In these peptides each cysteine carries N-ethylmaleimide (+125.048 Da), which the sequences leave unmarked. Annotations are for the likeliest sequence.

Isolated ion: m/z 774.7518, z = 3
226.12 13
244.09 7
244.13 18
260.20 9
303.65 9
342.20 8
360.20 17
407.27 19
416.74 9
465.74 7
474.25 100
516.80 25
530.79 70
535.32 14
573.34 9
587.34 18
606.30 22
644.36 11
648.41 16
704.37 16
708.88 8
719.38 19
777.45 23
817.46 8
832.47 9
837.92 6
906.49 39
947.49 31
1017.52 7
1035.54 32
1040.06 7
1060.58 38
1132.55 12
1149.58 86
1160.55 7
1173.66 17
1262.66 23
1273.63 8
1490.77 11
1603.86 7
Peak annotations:
mz,ion
474.25,b8++
1149.58,y9+
530.79,b9++
906.49,y7+
1060.58,b9+
1035.54,y8+
947.49,b8+
777.45,y6+
1262.66,y10+
606.30,b5+
407.27,y3+
719.38,b6+
587.34,b10++
244.13,b2+
360.20,b6++
1173.66,b10+
648.41,y5+
704.37,internal PQHIID
535.32,y4+
226.12,b2-H2O+
1132.55,y9-NH3+
1490.77,y12+
644.36,b11++
416.74,b7++
832.47,b7+
303.65,b5++
260.20,y2+
708.88,b12++
342.20,internal IID
465.74,b8-NH3++
1017.52,y8-H2O+
244.09,internal NE
1603.86,y13+
1040.06,y17++
837.92,b14++
Possible peptides:
  KDPQHIIDIINEEELQFLK (0.99)
PTMs: none; Chemical formula: C105H168N26O33; Share of listed intensity explained: 93%; Observed mass: 2321.234 Da

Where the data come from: The sample derives from Drosophila melanogaster. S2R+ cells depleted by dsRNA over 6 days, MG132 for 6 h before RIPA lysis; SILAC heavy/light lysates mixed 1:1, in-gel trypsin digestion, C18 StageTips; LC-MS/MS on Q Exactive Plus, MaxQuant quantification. Experimental condition: strain: S2R+; material: cells; genotype: control knockdown (lacZ dsRNA). Digestion was done with trypsin. Precursors were fragmented using HCD; instrument: Q Exactive Plus.